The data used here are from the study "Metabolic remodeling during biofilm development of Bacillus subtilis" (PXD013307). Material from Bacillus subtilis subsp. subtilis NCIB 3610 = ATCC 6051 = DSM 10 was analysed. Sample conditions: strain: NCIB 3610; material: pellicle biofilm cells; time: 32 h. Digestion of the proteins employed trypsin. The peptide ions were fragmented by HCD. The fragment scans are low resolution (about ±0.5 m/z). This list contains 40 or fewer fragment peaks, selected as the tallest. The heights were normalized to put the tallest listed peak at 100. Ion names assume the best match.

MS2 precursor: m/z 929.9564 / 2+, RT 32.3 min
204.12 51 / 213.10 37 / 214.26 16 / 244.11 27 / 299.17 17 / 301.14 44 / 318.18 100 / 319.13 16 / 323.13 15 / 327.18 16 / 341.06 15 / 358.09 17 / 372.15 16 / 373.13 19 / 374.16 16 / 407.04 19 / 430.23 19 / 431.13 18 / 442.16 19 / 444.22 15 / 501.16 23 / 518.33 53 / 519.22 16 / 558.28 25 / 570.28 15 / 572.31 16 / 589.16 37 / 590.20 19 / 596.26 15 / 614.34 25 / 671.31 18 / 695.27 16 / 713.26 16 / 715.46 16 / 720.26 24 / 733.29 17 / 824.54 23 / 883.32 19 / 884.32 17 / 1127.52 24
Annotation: y_2 +GK (204.12), y_3 +N (318.18), y_5 +SI (518.33), y_6 +A (589.16), y_7 +M (720.26), y_8 +Y (883.32), b_2 +IV (213.10), b_3 +N (327.18), b_4 +D (442.16), b_5 +K (570.28), b_6 +Y (733.29), b_11^2 (671.31), y_3-17 (301.14), y_5-17 (501.16), y_6-17 (572.31), a_3 (299.17), y_5+i (519.22)
Ranking:
  IVNDKYNEYMASINGK - 99%
Precursor mass error: +2.8 ppm
Intensity explained: 55%
Cleavages seen: 11 of 15
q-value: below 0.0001
Precursor neutral mass: 1857.898 Da
Order not shown by the fragments: I1-V2, N7-E8, S12-I13, G15-K16